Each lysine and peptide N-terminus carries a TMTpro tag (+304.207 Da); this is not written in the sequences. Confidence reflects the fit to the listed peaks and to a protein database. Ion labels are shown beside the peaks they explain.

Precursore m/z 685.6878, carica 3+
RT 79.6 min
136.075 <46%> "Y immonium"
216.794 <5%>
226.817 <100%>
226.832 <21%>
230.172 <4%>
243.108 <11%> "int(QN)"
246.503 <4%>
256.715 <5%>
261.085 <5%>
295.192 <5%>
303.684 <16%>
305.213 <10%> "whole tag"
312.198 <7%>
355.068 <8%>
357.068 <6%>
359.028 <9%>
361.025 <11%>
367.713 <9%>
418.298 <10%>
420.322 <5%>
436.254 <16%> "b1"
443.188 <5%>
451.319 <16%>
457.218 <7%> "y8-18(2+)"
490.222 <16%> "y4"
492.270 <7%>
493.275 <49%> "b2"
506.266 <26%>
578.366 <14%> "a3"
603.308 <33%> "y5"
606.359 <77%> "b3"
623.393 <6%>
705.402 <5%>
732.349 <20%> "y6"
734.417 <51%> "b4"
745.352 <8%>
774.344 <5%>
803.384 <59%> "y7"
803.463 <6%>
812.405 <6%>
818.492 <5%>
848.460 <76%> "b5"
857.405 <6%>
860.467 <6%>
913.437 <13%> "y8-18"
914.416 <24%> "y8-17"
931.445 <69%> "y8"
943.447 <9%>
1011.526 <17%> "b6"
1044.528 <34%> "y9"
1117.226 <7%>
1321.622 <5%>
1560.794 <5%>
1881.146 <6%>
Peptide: MGLQNYLQAQ[+0.9840]IREEG [99%]
Mods: deamidation on Q10 | Formula: C82[13C]7H144N22[15N]2O29S | Calculated mass: 2054.0427 Da | Bonds covered: 11 of 14 | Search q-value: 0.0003 | Measured neutral mass: 2054.042 Da | Order taken from the database: R12-G15

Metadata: The protease here was trypsin. MS/MS acquired on Orbitrap Fusion Lumos.